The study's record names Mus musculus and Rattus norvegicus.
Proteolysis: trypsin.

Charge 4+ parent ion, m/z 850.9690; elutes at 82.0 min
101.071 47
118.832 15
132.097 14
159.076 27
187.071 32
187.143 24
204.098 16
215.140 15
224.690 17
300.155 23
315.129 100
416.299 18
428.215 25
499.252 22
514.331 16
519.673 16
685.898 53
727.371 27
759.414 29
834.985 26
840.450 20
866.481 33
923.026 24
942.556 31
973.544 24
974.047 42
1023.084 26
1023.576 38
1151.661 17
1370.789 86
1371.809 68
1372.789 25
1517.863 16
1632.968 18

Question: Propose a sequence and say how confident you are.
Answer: DAQIADILSTAGTVVTITIM[Oxidation]PAFIFEHIIKR
How sure: confident
Close rivals: none close

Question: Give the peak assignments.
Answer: 101.071: imm Q | 159.076: a2 | 187.071: b2 | 187.143: TI-CO internal | 215.140: TI internal | 300.155: IAD internal | 315.129: b3 | 416.299: y3 | 428.215: b4 | 499.252: b5 | 685.898: y11^2 | 727.371: b7 | 759.414: y12^2 | 840.450: b8 | 866.481: y14^2 | 923.026: y15^2 | 942.556: y7 | 973.544: y16^2 | 974.047: y16^2 M+1 | 1023.084: y17^2 | 1151.661: y20^2 | 1370.789: y11

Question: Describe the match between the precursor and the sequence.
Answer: Theoretical m/z = 850.9692, thus error = -0.2 ppm.

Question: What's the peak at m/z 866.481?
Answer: m/z 866.481 is y14^2: the last 14 residues (TIMPAFIFEHIIKR), charge 2+.

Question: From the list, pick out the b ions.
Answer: b2, b3, b4, b5, b7 and b8.

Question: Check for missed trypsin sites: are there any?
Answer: 1 found, after K30.